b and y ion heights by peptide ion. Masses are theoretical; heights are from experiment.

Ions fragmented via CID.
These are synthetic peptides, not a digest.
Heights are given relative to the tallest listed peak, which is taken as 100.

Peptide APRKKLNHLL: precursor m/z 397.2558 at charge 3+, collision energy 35
132.102	10.0 <y1>
227.150	1.4 <b4++>
245.186	18.6 <y2>
291.198	20.0 <b5++>
347.740	27.1 <b6++>
369.237	7.1 <y6++>
382.245	38.6 <y3>
453.293	12.9 <b4>
473.291	98.5 <b8++>
496.288	2.9 <y4>
529.833	100.0 <b9++>
559.861	8.6 <y9++>
609.372	5.7 <y5>

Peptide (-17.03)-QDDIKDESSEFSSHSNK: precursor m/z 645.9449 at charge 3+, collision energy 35
227.066	14.0 <b2>
243.127	14.0 <y4++>
261.156	16.0 <y2>
286.643	14.0 <y5++>
292.140	8.0 <b5++>
330.159	12.0 <y6++>
342.093	18.0 <b3>
348.188	32.0 <y3>
349.653	10.0 <b6++>
403.693	34.0 <y7++>
414.175	16.0 <b7++>
455.177	30.0 <b4>
457.691	10.0 <b8++>
468.215	26.0 <y8++>
485.247	36.0 <y4>
501.207	30.0 <b9++>
511.731	20.0 <y9++>
555.247	46.0 <y10++>
565.728	10.0 <b10++>
572.279	76.0 <y5>
583.272	14.0 <b5>
619.768	52.0 <y11++>
639.262	22.0 <b11++>
659.311	90.0 <y6>
677.281	70.0 <y12++>
682.778	16.0 <b12++>
698.299	46.0 <b6>
726.294	12.0 <b13++>
741.329	92.0 <y13++>
794.824	30.0 <b14++>
797.871	44.0 <y14++>
806.379	100.0 <y7>
827.342	36.0 <b7>
838.340	18.0 <b15++>
855.384	18.0 <y15++>
895.361	46.0 <b16++>
914.374	24.0 <b8>
935.422	74.0 <y8>
1001.406	14.0 <b9>
1022.454	14.0 <y9>
1109.486	6.0 <y10>
1130.448	38.0 <b10>
1353.555	2.0 <y12>
1451.581	2.0 <b13>

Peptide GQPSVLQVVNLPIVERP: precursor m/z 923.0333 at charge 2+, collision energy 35
272.172	3.0 <y2>
401.214	8.0 <y3>
469.241	3.0 <b5>
500.283	18.0 <y4>
582.325	5.0 <b6>
613.367	2.0 <y5>
710.383	89.0 <b7>
809.452	25.0 <b8>
823.504	16.0 <y7>
830.493	100.0 <y15++>
865.502	33.0 <b16++>
894.523	2.0 <y16++>
908.520	13.0 <b9>
937.547	34.0 <y8>
1022.563	7.0 <b10>
1036.615	35.0 <y9>
1135.647	59.0 <b11>
1263.742	12.0 <y11>
1345.784	8.0 <b13>
1376.826	14.0 <y12>
1444.852	7.0 <b14>
1573.895	6.0 <b15>
1659.979	1.0 <y15>

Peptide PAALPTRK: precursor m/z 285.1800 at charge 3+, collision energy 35
169.097	18.8 <b2>
240.134	18.8 <b3>
251.161	37.5 <y4++>
303.214	56.2 <y2>
307.703	12.5 <y5++>
343.221	37.5 <y6++>
353.218	25.0 <b4>
354.214	25.0 <b7++>
378.740	100.0 <y7++>
404.262	25.0 <y3>
501.314	12.5 <y4>

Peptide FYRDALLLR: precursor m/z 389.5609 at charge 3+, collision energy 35
175.119	8.0 <y1>
201.147	17.0 <y3++>
234.124	3.0 <b3++>
257.689	13.0 <y4++>
288.203	56.0 <y2>
291.637	17.0 <b4++>
293.208	3.0 <y5++>
311.139	22.0 <b2>
327.156	15.0 <b5++>
350.721	5.0 <y6++>
383.698	27.0 <b6++>
401.287	100.0 <y3>
428.772	27.0 <y7++>
440.240	13.0 <b7++>
467.240	6.0 <b3>
496.782	3.0 <b8++>
510.303	34.0 <y8++>
514.371	16.0 <y4>
582.267	6.0 <b4>
585.408	6.0 <y5>
653.304	17.0 <b5>
700.435	1.0 <y6>
766.388	14.0 <b6>

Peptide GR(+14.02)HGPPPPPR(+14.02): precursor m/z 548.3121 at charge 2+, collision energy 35
189.135	13.0 <y1>
228.146	28.0 <b2>
260.143	6.0 <b5++>
286.187	6.0 <y2>
289.176	5.0 <y5++>
308.669	39.0 <b6++>
337.703	22.0 <y6++>
357.196	74.0 <b7++>
365.204	12.0 <b3>
366.214	10.0 <y7++>
383.240	5.0 <y3>
405.722	76.0 <b8++>
422.226	28.0 <b4>
434.743	47.0 <y8++>
454.248	24.0 <b9++>
480.293	15.0 <y4>
519.279	13.0 <b5>
519.801	24.0 <y9++>
577.346	21.0 <y5>
616.331	12.0 <b6>
674.398	100.0 <y6>
713.384	37.0 <b7>
731.420	91.0 <y7>
810.437	14.0 <b8>
868.479	68.0 <y8>
907.490	20.0 <b9>

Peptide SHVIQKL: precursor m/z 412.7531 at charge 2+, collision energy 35
132.102	7.0 <y1>
225.098	99.0 <b2>
260.197	19.0 <y2>
283.158	13.0 <b5++>
324.167	63.0 <b3>
347.206	13.0 <b6++>
369.237	27.0 <y6++>
388.255	11.0 <y3>
437.251	25.0 <b4>
501.340	49.0 <y4>
565.309	48.0 <b5>
600.408	100.0 <y5>
693.404	15.0 <b6>

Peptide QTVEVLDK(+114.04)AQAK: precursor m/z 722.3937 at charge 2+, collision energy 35
218.150	5.0 <y2>
230.114	4.0 <b2>
329.182	7.0 <b3>
346.208	14.0 <y3>
417.246	23.0 <y4>
444.251	1.0 <y7++>
458.225	6.0 <b4>
493.785	5.0 <y8++>
549.793	3.0 <b9++>
557.293	7.0 <b5>
558.306	12.0 <y9++>
607.841	15.0 <y10++>
613.822	1.0 <b10++>
649.341	2.0 <b11++>
658.364	8.0 <y11++>
659.383	48.0 <y5>
670.377	11.0 <b6>
774.410	62.0 <y6>
785.404	21.0 <b7>
887.495	100.0 <y7>
986.563	25.0 <y8>
1027.542	6.0 <b8>
1098.579	9.0 <b9>
1115.605	16.0 <y9>
1214.674	11.0 <y10>
1226.638	9.0 <b10>
1297.675	8.0 <b11>

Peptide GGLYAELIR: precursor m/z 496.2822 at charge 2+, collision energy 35
175.119	13.0 <y1>
228.134	22.0 <b3>
288.203	27.0 <y2>
382.719	18.0 <y6++>
391.198	29.0 <b4>
401.287	21.0 <y3>
439.261	28.0 <y7++>
462.235	34.0 <b5>
530.330	53.0 <y4>
591.277	11.0 <b6>
601.367	100.0 <y5>
704.361	23.0 <b7>
764.430	59.0 <y6>
817.445	21.0 <b8>
877.514	1.0 <y7>

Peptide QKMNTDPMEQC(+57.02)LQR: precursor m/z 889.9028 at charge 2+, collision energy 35
303.178	1.0 <y2>
388.201	2.0 <b3>
416.262	2.0 <y3>
502.244	3.0 <b4>
531.247	1.0 <y8++>
538.231	1.0 <b9++>
576.292	5.0 <y4>
602.260	2.0 <b10++>
603.292	3.0 <b5>
639.284	2.0 <y10++>
682.276	3.0 <b11++>
704.351	18.0 <y5>
718.319	19.0 <b6>
738.818	2.0 <b12++>
761.826	11.0 <y12++>
802.847	3.0 <b13++>
815.372	19.0 <b7>
825.873	12.0 <y13++>
833.393	11.0 <y6>
964.434	2.0 <y7>
1061.487	100.0 <y8>
1075.455	3.0 <b9>
1176.514	12.0 <y9>
1277.561	4.0 <y10>
1391.604	4.0 <y11>
1522.645	9.0 <y12>
1604.687	2.0 <b13>